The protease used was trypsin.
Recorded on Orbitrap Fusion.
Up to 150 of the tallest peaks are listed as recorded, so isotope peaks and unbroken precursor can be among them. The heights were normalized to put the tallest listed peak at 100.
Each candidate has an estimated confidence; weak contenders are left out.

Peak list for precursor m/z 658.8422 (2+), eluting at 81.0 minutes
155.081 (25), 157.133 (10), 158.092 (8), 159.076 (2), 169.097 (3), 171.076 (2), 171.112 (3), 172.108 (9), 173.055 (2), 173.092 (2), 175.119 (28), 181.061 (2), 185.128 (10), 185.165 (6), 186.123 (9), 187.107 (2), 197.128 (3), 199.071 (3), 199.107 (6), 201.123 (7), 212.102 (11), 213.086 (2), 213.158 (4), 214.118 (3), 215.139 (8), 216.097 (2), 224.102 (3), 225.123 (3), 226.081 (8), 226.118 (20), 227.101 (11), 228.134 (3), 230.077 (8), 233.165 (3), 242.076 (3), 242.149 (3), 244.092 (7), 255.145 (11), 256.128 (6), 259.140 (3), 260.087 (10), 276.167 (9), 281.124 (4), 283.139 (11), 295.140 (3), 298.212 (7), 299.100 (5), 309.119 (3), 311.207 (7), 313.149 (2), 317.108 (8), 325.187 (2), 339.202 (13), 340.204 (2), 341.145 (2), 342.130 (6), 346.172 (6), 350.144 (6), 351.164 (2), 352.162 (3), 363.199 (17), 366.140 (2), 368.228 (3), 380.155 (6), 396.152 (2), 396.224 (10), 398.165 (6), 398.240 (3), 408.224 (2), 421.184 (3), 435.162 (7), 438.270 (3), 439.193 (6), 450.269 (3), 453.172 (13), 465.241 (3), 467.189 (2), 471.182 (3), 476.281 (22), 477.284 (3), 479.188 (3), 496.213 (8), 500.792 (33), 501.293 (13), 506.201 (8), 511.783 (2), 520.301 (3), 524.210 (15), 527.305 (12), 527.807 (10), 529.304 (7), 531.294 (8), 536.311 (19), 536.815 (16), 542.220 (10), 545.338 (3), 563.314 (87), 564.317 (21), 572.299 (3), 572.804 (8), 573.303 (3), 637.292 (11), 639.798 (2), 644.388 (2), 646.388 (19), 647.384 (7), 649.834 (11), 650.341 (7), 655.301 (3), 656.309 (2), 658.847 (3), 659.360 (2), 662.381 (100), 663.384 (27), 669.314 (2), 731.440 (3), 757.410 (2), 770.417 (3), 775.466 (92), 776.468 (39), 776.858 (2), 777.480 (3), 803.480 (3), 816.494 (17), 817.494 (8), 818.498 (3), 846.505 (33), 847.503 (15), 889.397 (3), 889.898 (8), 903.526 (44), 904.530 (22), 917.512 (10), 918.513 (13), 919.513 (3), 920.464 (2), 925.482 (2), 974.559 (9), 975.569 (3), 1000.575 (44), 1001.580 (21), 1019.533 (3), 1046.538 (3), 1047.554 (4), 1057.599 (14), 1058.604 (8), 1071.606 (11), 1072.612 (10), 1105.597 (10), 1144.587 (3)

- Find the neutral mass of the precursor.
  With 1.00728 as the proton mass, (m/z − 1.00728) × 2 = 1315.670 Da.

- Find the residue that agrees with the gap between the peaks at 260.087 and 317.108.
  The distance between the peaks is 57.021, which fits the residue mass of glycine (G), 57.021.

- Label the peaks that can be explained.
  175.119 y1, 276.167 y2, 363.199 y3, 476.281 y4, 563.314 y5, 662.381 y6, 775.466 y7, 846.505 y8, 903.526 y9, 1000.575 y10, 500.792 y10^2, 1057.599 y11, 529.304 y11^2, 260.087 b3, 317.108 b4, 471.182 b6, 542.220 b7, 655.301 b8, 158.092 y1-17, 259.140 y2-17, 346.172 y3-17, 520.301 y11-18^2, 242.076 b3-18, 299.100 b4-18, 396.152 b5-18, 453.172 b6-18, 524.210 b7-18, 637.292 b8-18, 649.834 prec-18^2, 658.847 prec^2, 155.081 int. GP, 157.133 int. AL-28, 169.097 int. VS-18, 173.055 int. GD, 185.128 int. AL, 185.165 int. LV-28, 187.107 int. VS, 201.123 int. SL, 212.102 int. GPG, 213.158 int. LV, 226.118 int. PGA, 230.077 int. GDG, 242.149 int. GAL, 283.139 int. GPGA, 339.202 int. PGAL, 438.270 int. PGALV, 340.204 int. PGAL iso1, 477.284 y4 iso1, 501.293 y10^2 iso1, 564.317 y5 iso1, 650.341 prec-18^2 iso1, 656.309 b8 iso1, 663.384 y6 iso1, 776.468 y7 iso1, 847.503 y8 iso1, 904.530 y9 iso1, 1001.580 y10 iso1, 1058.604 y11 iso1

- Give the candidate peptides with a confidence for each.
  SGDGPGALVSLSTR [99%]
Another precursor seems to contribute: ENPGTGLGLSITR, 2+, precursor 657.86. Ions: 244.092 b2, 341.145 b3, 398.165 b4, 646.388 y6, 816.494 y8, 974.559 y10